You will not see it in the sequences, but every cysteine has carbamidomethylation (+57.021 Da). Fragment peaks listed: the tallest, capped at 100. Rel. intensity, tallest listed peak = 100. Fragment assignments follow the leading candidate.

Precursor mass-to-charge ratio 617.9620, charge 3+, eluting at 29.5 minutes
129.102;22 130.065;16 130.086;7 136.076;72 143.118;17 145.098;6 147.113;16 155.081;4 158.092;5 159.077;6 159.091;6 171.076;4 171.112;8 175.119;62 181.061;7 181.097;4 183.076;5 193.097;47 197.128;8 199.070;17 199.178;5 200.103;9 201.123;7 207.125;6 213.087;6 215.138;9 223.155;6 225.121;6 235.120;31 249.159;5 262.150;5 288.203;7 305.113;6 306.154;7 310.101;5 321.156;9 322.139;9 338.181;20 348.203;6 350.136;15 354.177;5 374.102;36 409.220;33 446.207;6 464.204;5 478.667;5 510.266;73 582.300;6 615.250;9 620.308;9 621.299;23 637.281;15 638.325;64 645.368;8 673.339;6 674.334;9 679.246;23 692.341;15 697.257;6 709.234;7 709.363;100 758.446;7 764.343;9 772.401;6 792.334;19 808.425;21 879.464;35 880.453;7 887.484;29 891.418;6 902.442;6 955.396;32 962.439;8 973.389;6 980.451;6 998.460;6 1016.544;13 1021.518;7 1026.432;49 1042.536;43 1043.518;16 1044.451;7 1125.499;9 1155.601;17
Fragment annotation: 136.076 imm Y, 143.118 internal-AV-CO, 158.092 y1-NH3, 171.112 internal-AV, 175.119 y1, 200.103 internal-AQ, 207.125 internal-PH-CO, 235.120 internal-PH, 306.154 internal-APH, 321.156 y2-NH3, 338.181 y2, 348.203 internal-PHI, 374.102 b3-H2O, 409.220 y3, 510.266 y4, 582.300 internal-PHIYA, 620.308 y5-H2O, 621.299 y5-NH3, 638.325 y5, 679.246 b6-H2O, 692.341 y6-NH3, 697.257 b6, 709.363 y6, 792.334 b7-H2O, 808.425 y7, 879.464 y8, 955.396 b8-H2O, 980.451 b9-CH4SO, 1026.432 b9-H2O, 1042.536 y9, 1044.451 b9, 1125.499 b10-H2O, 1155.601 y10
Best match: EDM[Oxidation]APHIYAVAQTAYR
Posterior probability: 0.99
Mods: oxidation on M3
Formula: C81H122N22O26S
Calculated monoisotopic mass: 1850.8621 Da
Error: +1.1 ppm
Bonds covered: 10 of 15
Protein's organism: Homo sapiens
Neutral mass: 1850.864 Da

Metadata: Sample organism: Homo sapiens. Cleaved with trypsin. The spectra come from Q Exactive HF, and fragmentation was by HCD.